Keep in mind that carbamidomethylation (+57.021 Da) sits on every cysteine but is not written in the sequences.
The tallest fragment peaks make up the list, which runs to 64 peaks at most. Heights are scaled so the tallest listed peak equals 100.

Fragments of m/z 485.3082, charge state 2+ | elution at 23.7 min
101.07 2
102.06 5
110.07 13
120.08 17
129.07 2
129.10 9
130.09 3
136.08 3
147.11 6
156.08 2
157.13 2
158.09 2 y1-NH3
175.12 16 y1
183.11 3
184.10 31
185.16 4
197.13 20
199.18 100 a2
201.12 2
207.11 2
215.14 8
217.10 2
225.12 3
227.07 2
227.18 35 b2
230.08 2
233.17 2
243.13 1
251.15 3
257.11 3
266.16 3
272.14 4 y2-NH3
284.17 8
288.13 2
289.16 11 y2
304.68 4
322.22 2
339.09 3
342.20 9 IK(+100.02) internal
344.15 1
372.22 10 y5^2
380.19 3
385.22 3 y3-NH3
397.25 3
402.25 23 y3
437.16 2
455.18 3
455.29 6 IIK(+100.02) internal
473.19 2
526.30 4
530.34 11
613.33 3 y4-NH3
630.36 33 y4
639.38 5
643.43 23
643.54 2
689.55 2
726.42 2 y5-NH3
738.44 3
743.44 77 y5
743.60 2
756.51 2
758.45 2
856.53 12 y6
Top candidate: IIIK(+100.02)LNR
Certainty: 0.90
Modifications: succinylation on K4
Intensity explained: 59%
Backbone bonds with an ion: 6 of 6
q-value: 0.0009
Protein: Sodium/potassium-transporting ATPase subunit beta-1 (Atp1b1, P14094)
Neutral mass: 968.602 Da
Peptide ends: one end was not made by the enzyme

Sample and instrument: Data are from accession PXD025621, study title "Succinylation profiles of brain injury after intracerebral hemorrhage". The sample was obtained from Mus musculus. Sample details: strain: C57BL/6; material: brain tissue; treatment: sham (saline injection); time: 3 days after surgery; extract: succinyllysine-enriched peptides. Enzyme used for proteolysis: trypsin. The mass spectrometer used was Q Exactive HF, with HCD as the fragmentation method.